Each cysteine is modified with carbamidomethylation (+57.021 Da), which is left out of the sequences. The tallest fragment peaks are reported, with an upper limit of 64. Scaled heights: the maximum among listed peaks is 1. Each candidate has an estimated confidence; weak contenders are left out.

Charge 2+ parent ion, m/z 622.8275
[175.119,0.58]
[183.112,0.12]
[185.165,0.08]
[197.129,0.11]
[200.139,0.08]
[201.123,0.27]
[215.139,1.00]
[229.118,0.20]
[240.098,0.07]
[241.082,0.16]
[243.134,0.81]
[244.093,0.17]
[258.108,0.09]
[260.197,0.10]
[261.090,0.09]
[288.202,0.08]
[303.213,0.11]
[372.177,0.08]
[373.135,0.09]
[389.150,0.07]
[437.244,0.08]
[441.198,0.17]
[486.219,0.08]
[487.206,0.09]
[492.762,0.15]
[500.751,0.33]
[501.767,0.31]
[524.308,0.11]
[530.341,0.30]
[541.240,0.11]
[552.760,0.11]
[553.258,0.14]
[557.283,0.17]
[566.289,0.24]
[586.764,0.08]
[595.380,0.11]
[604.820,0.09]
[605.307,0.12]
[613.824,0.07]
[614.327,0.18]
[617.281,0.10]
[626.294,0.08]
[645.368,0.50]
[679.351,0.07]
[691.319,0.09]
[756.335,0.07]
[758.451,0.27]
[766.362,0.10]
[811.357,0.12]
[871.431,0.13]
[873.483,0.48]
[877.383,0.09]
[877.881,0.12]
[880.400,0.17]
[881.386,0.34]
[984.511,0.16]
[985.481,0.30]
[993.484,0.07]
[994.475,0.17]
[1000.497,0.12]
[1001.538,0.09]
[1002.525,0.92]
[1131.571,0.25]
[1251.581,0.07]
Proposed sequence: LEEN[+0.9840]IDNIKR
Match probability: 99%
Formula: C52H89N15O20 | Mass error: -0.3 ppm | Bond coverage: 8 of 9 | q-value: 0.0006 | Order not fixed by the main ion series: N7-I8
What each peak is: 175.119: y1, 201.123: internal N[+0.9840]I-CO, 215.139: a2, 229.118: internal N[+0.9840]I, 243.134: b2, 303.213: y2, 372.177: b3, 437.244: y7++, 487.206: b4, 492.762: y8-H2O++, 501.767: y8++, 530.341: y4, 557.283: y9-H2O++, 566.289: y9++, 613.824: parent-H2O++, 645.368: y5, 758.451: y6, 811.357: b7-H2O, 873.483: y7, 984.511: y8-H2O, 1002.525: y8, 1131.571: y9

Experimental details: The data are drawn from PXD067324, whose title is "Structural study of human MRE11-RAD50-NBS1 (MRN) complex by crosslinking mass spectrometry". The specimen is from Homo sapiens. MRN (Expi293F) with 80 bp dsDNA, ATP and ATM crosslinked with BS3, SDS-PAGE, in-gel trypsin digestion, C18 StageTips; EASY-nLC 1200 55 cm C18 column, Orbitrap Exploris 480 DDA top10, stepped HCD; xiSEARCH crosslink search. Sample conditions: material: purified recombinant MRN complex with ATM and DNA; strain: Expi293F (expression host); treatment: BS3 crosslinking with 80 bp dsDNA, ATP and ATM; extract: in-gel trypsin digest. Proteolytic enzyme: trypsin. The experiment used Orbitrap Exploris 480 as its mass spectrometer. Fragments with a clear isotope pattern were recalculated as singly charged ions.